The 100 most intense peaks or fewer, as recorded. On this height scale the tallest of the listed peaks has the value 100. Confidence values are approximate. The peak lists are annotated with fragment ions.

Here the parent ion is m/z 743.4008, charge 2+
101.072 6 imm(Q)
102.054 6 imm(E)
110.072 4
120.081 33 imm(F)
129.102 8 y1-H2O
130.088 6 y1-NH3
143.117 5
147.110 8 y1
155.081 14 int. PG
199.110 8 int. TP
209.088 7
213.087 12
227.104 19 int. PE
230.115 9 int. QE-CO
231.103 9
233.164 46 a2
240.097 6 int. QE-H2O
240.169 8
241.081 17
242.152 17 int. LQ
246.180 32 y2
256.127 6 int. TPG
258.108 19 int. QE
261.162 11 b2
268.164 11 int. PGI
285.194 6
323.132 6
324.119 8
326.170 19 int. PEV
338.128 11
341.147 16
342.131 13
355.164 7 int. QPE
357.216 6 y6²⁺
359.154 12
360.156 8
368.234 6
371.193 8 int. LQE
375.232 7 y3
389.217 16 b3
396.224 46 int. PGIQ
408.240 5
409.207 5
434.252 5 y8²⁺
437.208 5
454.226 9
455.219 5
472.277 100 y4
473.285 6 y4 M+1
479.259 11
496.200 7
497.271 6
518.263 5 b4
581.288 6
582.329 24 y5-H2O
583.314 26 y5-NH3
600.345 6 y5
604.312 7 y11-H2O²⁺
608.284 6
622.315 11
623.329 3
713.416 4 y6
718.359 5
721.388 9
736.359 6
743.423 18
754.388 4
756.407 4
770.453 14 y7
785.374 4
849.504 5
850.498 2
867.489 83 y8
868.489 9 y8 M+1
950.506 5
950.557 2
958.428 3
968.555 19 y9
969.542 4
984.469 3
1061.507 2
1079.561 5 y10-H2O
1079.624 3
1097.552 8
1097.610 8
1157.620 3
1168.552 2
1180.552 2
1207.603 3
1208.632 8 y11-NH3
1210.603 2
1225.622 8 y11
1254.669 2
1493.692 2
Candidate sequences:
  FLQETPGIQPEVK (prob. 99%)
Modified residues: none
Calculated monoisotopic mass: 1484.7875 Da
Bonds covered: 11 of 12
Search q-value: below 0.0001
Measured neutral mass: 1484.787 Da
Order not fixed by the main ion series: F1-L2

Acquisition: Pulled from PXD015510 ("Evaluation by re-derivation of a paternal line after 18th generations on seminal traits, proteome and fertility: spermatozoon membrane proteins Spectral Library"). This one is from Oryctolagus cuniculus cuniculus. Experimental condition: strain: paternal line R; material: spermatozoa. Digested with trypsin. What were the spectra measured on? TripleTOF 5600.